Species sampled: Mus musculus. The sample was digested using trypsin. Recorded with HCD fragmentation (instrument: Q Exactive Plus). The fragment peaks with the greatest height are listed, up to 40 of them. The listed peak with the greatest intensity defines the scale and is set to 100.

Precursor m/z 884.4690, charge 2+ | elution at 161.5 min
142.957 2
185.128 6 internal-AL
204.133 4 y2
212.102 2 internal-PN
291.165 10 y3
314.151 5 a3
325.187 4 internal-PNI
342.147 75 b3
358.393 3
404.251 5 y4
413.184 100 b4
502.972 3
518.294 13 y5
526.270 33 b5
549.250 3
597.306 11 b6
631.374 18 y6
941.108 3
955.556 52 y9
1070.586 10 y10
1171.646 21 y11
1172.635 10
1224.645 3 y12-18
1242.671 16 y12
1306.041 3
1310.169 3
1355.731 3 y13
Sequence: C(+39.99)VVALATDPNILNLSGK
Conf.: 70%
Next best: none
Measured neutral mass: 1766.923 Da